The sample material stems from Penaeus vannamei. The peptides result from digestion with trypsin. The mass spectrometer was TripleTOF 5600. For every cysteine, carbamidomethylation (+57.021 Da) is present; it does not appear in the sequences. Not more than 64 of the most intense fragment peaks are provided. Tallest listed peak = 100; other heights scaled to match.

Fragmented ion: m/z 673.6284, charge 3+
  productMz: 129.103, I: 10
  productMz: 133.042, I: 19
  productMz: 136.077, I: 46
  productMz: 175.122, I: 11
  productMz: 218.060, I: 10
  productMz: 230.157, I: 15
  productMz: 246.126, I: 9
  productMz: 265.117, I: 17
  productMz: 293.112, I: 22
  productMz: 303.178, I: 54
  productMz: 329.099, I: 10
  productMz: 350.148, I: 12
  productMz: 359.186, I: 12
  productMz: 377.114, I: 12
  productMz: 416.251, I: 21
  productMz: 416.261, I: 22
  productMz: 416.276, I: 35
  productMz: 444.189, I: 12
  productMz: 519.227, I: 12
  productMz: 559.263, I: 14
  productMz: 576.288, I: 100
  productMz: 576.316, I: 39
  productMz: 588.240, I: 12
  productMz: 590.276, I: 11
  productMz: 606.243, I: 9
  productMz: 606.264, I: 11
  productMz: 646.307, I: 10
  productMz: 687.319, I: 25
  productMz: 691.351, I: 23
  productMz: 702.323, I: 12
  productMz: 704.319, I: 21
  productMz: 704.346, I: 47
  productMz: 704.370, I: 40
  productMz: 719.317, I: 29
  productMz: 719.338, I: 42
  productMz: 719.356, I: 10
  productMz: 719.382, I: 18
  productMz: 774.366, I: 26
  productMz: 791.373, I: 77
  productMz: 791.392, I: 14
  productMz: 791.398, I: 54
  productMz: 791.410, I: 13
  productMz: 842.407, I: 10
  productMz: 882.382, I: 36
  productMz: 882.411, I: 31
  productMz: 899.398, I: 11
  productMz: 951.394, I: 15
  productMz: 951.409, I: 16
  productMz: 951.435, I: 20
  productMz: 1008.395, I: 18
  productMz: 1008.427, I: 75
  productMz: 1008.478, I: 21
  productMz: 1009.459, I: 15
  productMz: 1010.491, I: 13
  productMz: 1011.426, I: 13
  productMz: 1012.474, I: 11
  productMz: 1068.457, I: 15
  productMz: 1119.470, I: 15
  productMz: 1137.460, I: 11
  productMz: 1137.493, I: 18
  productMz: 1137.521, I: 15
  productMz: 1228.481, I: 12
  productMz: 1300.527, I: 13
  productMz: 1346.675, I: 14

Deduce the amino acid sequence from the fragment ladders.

The neutral mass of the precursor (m/z 673.6284, 3+) is 2017.863 Da.

y series, C-terminal end first, starting from the mass of water plus a proton (19.018):
y1 175.122: +156.104 = R
y ion 303.178: +128.056 = a gap that fits Q, or A + G (order open)
y ion 416.261: +113.083 = L/I
y ion 576.288: +160.027 = C(+57.02)
y ion 704.346: +128.058 = Q
y ion 791.392: +87.046 = S
y ion 951.409: +160.017 = C(+57.02)
y ion 1008.427: +57.018 = G
y ion 1300.527: +292.100 = a gap that fits E + Y (order open)
Last y ion to whole peptide (MH+): 718.34 = a gap (residues unknown)

b series, reading in from the N-terminus, initial value a proton (1.007):
b ion 359.186: +358.179 = a gap (residues unknown)
b ion 519.227: +160.041 = C(+57.02)
b ion 606.264: +87.037 = S
b ion 719.338: +113.074 = L/I
b ion 882.411: +163.073 = Y
b ion 1068.457: +186.046 = a gap that fits A + D, or E + G (order open)
b ion 1228.481: +160.024 = C(+57.02)

Between the cleavages of b 882.411 and y 1008.427, by the precursor mass: 129.04 = E

That gives [gap 358.179]CSLYEGCSQCL[gap 128.056]R; these steps do not settle the rest. I and L are not distinguished.

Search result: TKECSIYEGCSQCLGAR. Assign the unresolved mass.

358.179 Da is TKE, whose residues add up to 358.185.
128.056 Da is GA, whose residues add up to 128.059.
Peptide mass: 2017.866 Da (calculated).

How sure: near certain
Annotation:
133.042,immonium C(cam)
136.077,immonium Y
175.122,y1
218.060,internal GC
265.117,internal YE-CO
293.112,internal YE
303.178,y3
359.186,b3
377.114,internal ECS
416.261,y4
519.227,b4
559.263,y5-NH3
576.288,y5
588.240,b5-H2O
606.243,b10-NH3^2
606.264,b5
687.319,y6-NH3
702.323,b6-NH3
704.346,y6
719.338,b6
774.366,y7-NH3
791.392,y7
882.411,b7
951.409,y8
1008.427,y9
1011.426,b8
1068.457,b9
1119.470,y10-H2O
1137.493,y10
1228.481,b10
1300.527,y11